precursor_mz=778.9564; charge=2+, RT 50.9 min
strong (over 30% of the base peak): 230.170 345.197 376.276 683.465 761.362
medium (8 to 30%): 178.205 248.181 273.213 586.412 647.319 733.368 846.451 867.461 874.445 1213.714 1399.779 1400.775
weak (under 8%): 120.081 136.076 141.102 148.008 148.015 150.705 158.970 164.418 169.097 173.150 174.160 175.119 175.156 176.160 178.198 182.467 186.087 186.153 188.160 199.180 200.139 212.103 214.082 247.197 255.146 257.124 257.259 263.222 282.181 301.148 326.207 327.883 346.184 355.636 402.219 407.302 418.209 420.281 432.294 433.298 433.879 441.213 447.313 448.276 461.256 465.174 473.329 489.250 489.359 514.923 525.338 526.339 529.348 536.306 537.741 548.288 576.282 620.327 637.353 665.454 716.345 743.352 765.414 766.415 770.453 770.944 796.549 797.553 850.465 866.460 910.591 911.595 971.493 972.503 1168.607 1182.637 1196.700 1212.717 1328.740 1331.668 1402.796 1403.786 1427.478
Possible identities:
1. (tmt)-N(deam)GSSANIPPLK(tmt), very strong
Molecular formula: C63[13C]8H119N15[15N]2O21
Explained intensity: 61%
Cleavages seen: 10 of 10
Protein: Clustered mitochondria protein homolog (Cluh, Q5SW19)
Residues: 1216-1226
Species: Mus musculus
Observed mass: 1555.898 Da
Residues whose order the peaks leave open: none
Ions assigned:
mz,ion
376.276,y1 +K(tmt)
489.359,y2 +L
586.412,y3 +P
683.465,y4 +P
796.549,y5 +I
910.591,y6 +N
1212.717,y10
345.197,b1 +(tmt)-N(deam)
402.219,b2 +G
489.250,b3 +S
576.282,b4 +S
647.319,b5 +A
761.362,b6 +N
874.445,b7 +I
971.493,b8 +P
665.454,y4-H2O
743.352,b6-H2O
461.256,a3
548.288,a4
733.368,a6
846.451,a7
186.087,int(AN)
230.170,intact tag

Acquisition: The origin of the sample is Mus musculus. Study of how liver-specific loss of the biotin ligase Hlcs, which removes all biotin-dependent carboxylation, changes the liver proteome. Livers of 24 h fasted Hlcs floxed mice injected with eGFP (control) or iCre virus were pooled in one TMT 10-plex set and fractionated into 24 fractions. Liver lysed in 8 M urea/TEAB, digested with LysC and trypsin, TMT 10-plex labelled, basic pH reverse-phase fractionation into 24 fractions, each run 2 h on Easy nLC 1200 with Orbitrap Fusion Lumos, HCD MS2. Digestion was done with trypsin. The fragmentation method was HCD, and the measurements were made on Orbitrap Fusion Lumos.